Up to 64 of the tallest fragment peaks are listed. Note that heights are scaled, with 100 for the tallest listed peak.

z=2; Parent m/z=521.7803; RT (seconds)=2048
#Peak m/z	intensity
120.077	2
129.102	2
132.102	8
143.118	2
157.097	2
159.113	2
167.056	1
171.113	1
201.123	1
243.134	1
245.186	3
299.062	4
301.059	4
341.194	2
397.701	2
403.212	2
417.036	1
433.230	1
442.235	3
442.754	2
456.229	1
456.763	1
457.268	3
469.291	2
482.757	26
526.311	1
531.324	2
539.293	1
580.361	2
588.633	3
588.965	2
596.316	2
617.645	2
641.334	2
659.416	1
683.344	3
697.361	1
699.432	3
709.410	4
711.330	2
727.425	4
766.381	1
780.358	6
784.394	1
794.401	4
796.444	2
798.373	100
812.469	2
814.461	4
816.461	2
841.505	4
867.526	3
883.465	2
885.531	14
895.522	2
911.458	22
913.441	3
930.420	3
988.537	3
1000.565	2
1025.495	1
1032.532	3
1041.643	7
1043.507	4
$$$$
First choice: SPRPTGSDLL [firm]
Calculated mass: 1041.5455 Da | Intensity explained: 49% | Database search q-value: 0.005 | Order taken from the database: S1-R3, P4-T5
Fragment annotation: 798.37 is b8, 911.46 is b9, 132.10 is y1, 780.36 is b8-18, 683.34 is b7, 245.19 is y2, 341.19 is b3, 596.32 is b6, 883.47 is a9, 157.10 is a2, 456.23 is b9^2+, 539.29 is b5

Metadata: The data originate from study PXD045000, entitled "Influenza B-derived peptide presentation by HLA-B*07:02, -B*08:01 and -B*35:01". The sample is from Homo sapiens. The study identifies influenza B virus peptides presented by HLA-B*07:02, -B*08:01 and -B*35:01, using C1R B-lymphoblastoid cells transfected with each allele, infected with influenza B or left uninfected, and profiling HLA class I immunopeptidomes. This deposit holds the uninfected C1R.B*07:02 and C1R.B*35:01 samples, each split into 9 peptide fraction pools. Sample details: strain: C1R.B*07:02; material: B-lymphoblastoid cells; genotype: transfected with HLA-B*07:02; treatment: uninfected; extract: HLA class I peptides immunopurified with W6/32 antibody; fraction: pool 4. Digestion enzyme: none used. MS/MS acquired on Q Exactive.